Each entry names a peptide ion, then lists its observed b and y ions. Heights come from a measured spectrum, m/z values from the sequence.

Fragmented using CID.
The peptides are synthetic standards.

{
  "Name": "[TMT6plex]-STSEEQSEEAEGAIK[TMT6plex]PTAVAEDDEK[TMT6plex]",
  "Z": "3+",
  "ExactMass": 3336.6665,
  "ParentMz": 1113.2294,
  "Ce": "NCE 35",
  "mz": [376.276, 418.250, 505.282, 620.345, 634.325, 735.372, 763.367, 830.962, 864.415, 887.504, 891.426, 923.022, 935.452, 951.533, 978.458, 1016.054, 1018.015, 1034.520, 1051.573, 1066.542, 1117.065, 1152.584, 1180.615, 1202.118, 1206.605, 1224.131, 1236.543, 1237.637, 1288.161, 1302.158, 1303.658, 1307.580, 1352.682, 1359.672, 1417.185, 1436.623, 1460.719, 1481.706, 1493.644, 1511.243, 1564.681, 1660.916, 1677.765, 1774.000, 1902.058],
  "relInt": [60, 20, 270, 180, 90, 100, 130, 190, 60, 90, 130, 50, 160, 180, 70, 60, 999, 80, 120, 20, 20, 100, 30, 160, 40, 70, 130, 110, 20, 120, 709, 90, 60, 220, 360, 170, 30, 60, 50, 20, 120, 80, 120, 20, 10],
  "ann": ["y1", "b2", "b3", "y3", "b4", "y4", "b5", "y11²⁺", "y5", "y12²⁺", "b6", "y13²⁺", "y6", "y14²⁺", "b7", "y15²⁺", "b15²⁺", "y7", "y16²⁺", "b16²⁺", "b17²⁺", "b18²⁺", "y18²⁺", "b19²⁺", "y9", "y19²⁺", "b9", "b20²⁺", "y20²⁺", "b21²⁺", "y10", "b10", "y21²⁺", "b22²⁺", "b23²⁺", "b11", "y23²⁺", "b24²⁺", "b12", "y24²⁺", "b13", "y11", "b14", "y12", "y14"]
}

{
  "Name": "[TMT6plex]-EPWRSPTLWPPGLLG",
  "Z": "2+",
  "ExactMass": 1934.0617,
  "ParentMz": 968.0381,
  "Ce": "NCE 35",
  "mz": [359.229, 456.282, 553.334, 598.835, 642.345, 691.875, 739.414, 740.409, 788.935, 798.446, 817.438, 852.498, 873.980, 885.478, 930.522, 953.545, 1050.598, 1083.578, 1196.662, 1293.731, 1382.742, 1479.795, 1576.847],
  "relInt": [80, 40, 709, 30, 10, 120, 70, 140, 40, 30, 140, 70, 430, 40, 250, 10, 10, 20, 140, 10, 999, 20, 220],
  "ann": ["y4", "y5", "y6", "b8²⁺", "b3", "b9²⁺", "y7", "y13²⁺", "y14²⁺", "b4", "b12²⁺", "y8", "b13²⁺", "b5", "b14²⁺", "y9", "y10", "b7", "b8", "y12", "b9", "b10", "b11"]
}

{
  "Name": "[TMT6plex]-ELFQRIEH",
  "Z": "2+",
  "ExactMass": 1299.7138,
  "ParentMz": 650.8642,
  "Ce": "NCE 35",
  "mz": [285.119, 359.213, 398.203, 452.266, 472.297, 508.808, 554.305, 573.329, 619.365, 682.363, 747.424, 829.432, 903.525, 942.516, 1016.609, 1145.652],
  "relInt": [31, 246, 46, 400, 169, 277, 46, 999, 353, 46, 108, 154, 61, 215, 46, 369],
  "ann": ["y2", "b1", "y3", "b5²⁺", "b2", "b6²⁺", "y4", "b7²⁺", "b3", "y5", "b4", "y6", "b5", "y7", "b6", "b7"]
}

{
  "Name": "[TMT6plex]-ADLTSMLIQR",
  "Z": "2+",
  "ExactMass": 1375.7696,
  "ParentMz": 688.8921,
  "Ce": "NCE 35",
  "mz": [301.207, 303.178, 416.234, 481.279, 529.318, 630.366, 660.386, 717.398, 747.418, 848.439, 961.523, 1074.607, 1076.577, 1202.665],
  "relInt": [90, 20, 619, 20, 120, 80, 80, 120, 110, 410, 999, 240, 180, 130],
  "ann": ["b1", "y2", "b2", "y8²⁺", "b3", "b4", "y5", "b5", "y6", "b6", "b7", "b8", "y9", "b9"]
}

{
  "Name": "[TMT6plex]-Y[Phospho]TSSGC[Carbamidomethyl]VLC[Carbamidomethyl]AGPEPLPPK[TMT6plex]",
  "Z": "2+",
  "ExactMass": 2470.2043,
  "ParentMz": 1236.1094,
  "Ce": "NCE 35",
  "mz": [376.276, 473.200, 567.840, 570.381, 574.248, 647.855, 661.280, 683.465, 704.397, 748.312, 753.931, 780.518, 805.333, 833.947, 862.457, 905.973, 909.561, 949.489, 965.364, 1000.013, 1006.613, 1063.635, 1064.432, 1134.672, 1177.516, 1294.703, 1337.547, 1407.787, 1408.584, 1465.605, 1506.855, 1562.658, 1666.886, 1691.701, 1723.907, 1788.754, 1810.939, 1897.971, 1901.838, 1998.890],
  "relInt": [420, 170, 20, 999, 30, 10, 10, 20, 20, 30, 40, 849, 30, 30, 40, 60, 30, 30, 70, 40, 260, 430, 390, 340, 829, 230, 170, 180, 410, 210, 30, 40, 40, 330, 40, 30, 40, 10, 789, 30],
  "ann": ["y1", "b1", "y9²⁺", "y3", "b2", "y10²⁺", "b3", "y4", "y11²⁺", "b4", "y12²⁺", "y5", "b5", "y13²⁺", "y14²⁺", "y15²⁺", "y6", "y16²⁺", "b6", "y17²⁺", "y7", "y8", "b7", "y9", "b8", "y10", "b9", "y11", "b10", "b11", "y12", "b12", "y13", "b13", "y14", "b14", "y15", "y16", "b15", "b16"]
}

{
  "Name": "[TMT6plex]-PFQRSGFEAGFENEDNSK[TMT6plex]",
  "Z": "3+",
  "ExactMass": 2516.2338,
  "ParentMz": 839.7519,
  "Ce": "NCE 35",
  "mz": [376.276, 379.729, 423.245, 451.756, 463.308, 474.291, 525.290, 577.351, 589.811, 602.350, 606.291, 625.330, 634.801, 653.841, 692.378, 727.375, 734.841, 758.451, 791.896, 808.375, 821.420, 848.918, 902.505, 913.439, 935.463, 958.453, 970.952, 1022.482, 1027.974, 1049.573, 1064.506, 1071.490, 1096.016, 1178.616, 1211.574, 1249.653, 1268.596, 1306.674, 1339.633, 1453.743, 1468.675, 1582.785, 1672.765],
  "relInt": [130, 40, 20, 20, 140, 40, 50, 589, 430, 70, 20, 100, 10, 230, 310, 260, 10, 50, 539, 180, 130, 180, 40, 340, 310, 60, 999, 50, 150, 40, 110, 40, 30, 80, 30, 50, 70, 40, 110, 30, 20, 20, 10],
  "ann": ["y1", "b4²⁺", "b5²⁺", "b6²⁺", "y2", "b2", "b7²⁺", "y3", "b8²⁺", "b3", "y8²⁺", "b9²⁺", "y9²⁺", "b10²⁺", "y4", "b11²⁺", "y11²⁺", "b4", "b12²⁺", "y12²⁺", "y5", "b13²⁺", "b6", "b14²⁺", "y6", "y15²⁺", "b15²⁺", "y16²⁺", "b16²⁺", "b7", "y7", "b17²⁺", "y17²⁺", "b8", "y8", "b9", "y9", "b10", "y10", "b11", "y11", "b12", "y13"]
}

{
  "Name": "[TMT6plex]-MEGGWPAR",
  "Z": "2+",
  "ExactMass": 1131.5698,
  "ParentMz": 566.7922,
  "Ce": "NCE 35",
  "mz": [175.119, 343.209, 361.211, 490.253, 529.288, 547.275, 586.310, 604.296, 643.331, 772.374, 790.376, 887.428, 958.465],
  "relInt": [170, 100, 170, 470, 60, 70, 40, 260, 549, 330, 999, 50, 450],
  "ann": ["y1", "y3", "b1", "b2", "y4", "b3", "y5", "b4", "y6", "y7", "b5", "b6", "b7"]
}

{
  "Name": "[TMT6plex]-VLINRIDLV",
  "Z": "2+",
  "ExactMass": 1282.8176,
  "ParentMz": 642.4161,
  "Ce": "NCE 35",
  "mz": [329.239, 413.279, 442.323, 469.821, 478.300, 527.335, 555.407, 583.877, 669.450, 729.425, 842.509, 955.594],
  "relInt": [60, 60, 60, 20, 20, 999, 60, 130, 20, 20, 40, 120],
  "ann": ["b1", "b5²⁺", "b2", "b6²⁺", "y8²⁺", "b7²⁺", "b3", "b8²⁺", "b4", "y6", "y7", "y8"]
}

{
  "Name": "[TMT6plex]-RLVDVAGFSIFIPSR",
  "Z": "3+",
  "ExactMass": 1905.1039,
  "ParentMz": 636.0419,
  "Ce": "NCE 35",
  "mz": [193.639, 236.648, 250.181, 262.151, 299.716, 357.229, 359.204, 386.271, 406.763, 442.282, 470.793, 472.288, 483.774, 499.355, 544.327, 547.803, 587.843, 597.338, 598.424, 619.356, 644.385, 704.385, 713.451, 717.919, 732.440, 760.927, 774.461, 812.519, 819.472, 822.987, 866.503, 883.556, 940.578, 966.541, 1023.562, 1087.646, 1094.599, 1174.678, 1193.668, 1287.762],
  "relInt": [30, 20, 20, 10, 30, 999, 250, 20, 90, 180, 300, 260, 20, 20, 250, 10, 699, 20, 50, 769, 140, 60, 80, 549, 240, 30, 260, 50, 350, 40, 70, 80, 130, 50, 110, 50, 50, 60, 180, 20],
  "ann": ["b1²⁺", "y4²⁺", "b2²⁺", "y2", "b3²⁺", "b4²⁺", "y3", "b1", "b5²⁺", "b6²⁺", "b7²⁺", "y4", "y8²⁺", "b2", "b8²⁺", "y10²⁺", "b9²⁺", "y11²⁺", "b3", "y5", "b10²⁺", "y13²⁺", "b4", "b11²⁺", "y6", "y14²⁺", "b12²⁺", "b5", "y7", "b13²⁺", "b14²⁺", "b6", "b7", "y8", "y9", "b8", "y10", "b9", "y11", "b10"]
}